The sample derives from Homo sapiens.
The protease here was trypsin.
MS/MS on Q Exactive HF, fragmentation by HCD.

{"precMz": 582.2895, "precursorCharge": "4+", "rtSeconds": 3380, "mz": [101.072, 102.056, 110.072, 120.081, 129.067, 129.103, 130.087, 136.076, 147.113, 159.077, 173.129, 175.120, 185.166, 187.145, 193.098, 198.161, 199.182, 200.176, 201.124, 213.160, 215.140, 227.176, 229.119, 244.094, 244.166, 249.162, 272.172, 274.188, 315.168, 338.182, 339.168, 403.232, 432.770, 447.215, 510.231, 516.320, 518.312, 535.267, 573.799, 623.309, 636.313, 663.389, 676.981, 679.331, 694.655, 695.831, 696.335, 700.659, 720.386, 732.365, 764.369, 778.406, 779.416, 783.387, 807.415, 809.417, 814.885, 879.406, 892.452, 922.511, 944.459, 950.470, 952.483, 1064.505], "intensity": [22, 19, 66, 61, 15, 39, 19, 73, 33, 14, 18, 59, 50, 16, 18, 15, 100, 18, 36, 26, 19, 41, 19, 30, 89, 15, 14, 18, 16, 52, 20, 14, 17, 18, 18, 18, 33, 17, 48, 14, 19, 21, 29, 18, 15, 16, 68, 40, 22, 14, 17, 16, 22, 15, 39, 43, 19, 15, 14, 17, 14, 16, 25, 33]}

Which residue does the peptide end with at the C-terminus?
Arginine (R)

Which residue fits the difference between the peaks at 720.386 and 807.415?
Difference 87.029, in line with serine (S) (residue mass 87.032).

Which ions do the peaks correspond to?
a2 199.182, immonium H 110.072, immonium F 120.081, y1 175.120, b2 227.176, y19^3+ 700.659, y7 807.415, int. AGD 244.094, y18^3+ 676.981, immonium Q 101.072, y6 720.386, y14^2+ 814.885, immonium E 102.056, y13^2+ 764.369, y12^2+ 695.831, y15^2+ 879.406, y13-CH4SO^2+ 732.365

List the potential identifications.
ILAGDVETHAEM(ox)VHSAFQAQR
Assignment confidence: very strong, 99%
Also possible: none

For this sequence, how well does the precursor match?
Expected m/z 582.2866; deviation +5.0 ppm.

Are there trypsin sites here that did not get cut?
None present.